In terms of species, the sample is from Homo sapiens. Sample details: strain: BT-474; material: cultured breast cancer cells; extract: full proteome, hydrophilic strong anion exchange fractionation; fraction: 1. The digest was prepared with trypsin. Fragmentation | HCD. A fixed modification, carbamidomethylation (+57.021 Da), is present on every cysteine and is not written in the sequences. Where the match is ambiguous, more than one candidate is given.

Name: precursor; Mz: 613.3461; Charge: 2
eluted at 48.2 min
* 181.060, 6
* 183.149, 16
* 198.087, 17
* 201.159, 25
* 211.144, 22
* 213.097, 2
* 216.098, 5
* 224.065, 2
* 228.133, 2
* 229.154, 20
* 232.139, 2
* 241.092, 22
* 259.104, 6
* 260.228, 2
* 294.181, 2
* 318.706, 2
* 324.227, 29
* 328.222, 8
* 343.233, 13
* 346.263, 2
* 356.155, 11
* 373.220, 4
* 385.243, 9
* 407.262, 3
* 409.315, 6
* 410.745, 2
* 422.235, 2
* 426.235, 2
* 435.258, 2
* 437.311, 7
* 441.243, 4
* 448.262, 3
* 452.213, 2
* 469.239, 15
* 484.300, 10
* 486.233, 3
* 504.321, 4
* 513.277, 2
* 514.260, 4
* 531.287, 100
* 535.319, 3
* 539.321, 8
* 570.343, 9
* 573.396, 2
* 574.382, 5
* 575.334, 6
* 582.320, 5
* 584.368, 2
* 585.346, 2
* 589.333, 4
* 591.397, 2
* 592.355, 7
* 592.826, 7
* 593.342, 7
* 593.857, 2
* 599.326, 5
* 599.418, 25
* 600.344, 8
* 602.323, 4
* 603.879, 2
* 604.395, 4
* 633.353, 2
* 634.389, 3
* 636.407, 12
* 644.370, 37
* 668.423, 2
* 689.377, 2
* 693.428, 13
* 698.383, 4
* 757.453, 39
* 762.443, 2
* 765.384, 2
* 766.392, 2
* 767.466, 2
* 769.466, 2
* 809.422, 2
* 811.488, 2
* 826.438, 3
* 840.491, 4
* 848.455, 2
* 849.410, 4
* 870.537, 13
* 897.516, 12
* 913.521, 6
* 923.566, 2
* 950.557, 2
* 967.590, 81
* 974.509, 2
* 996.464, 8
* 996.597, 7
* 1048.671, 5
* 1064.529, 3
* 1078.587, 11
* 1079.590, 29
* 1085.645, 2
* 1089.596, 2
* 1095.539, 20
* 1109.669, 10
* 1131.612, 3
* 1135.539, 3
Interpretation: [+43.0058]-SQPLLIPTTGR
Estimated confidence: 99%
Explained intensity: 50%
Cleavages seen: 6 of 10
Species: Homo sapiens
Neutral mass: 1224.678 Da
Residues whose order the peaks leave open: S1-Q2, P7-T9, G10-R11
Labelled peaks: 183.15 int(PL-CO), 211.14 int(PL), 232.14 y2, 241.09 b2-H2O, 259.10 b2, 324.23 int(PLL), 356.16 b3, 437.31 int(PLLI), 441.24 a4, 452.21 b4-NH3, 469.24 b4, 484.30 y9++, 513.28 y5-H2O, 514.26 y5-NH3, 531.29 y5, 539.32 y10-H2O++, 582.32 b5, 644.37 y6, 757.45 y7, 870.54 y8, 950.56 y9-NH3, 967.59 y9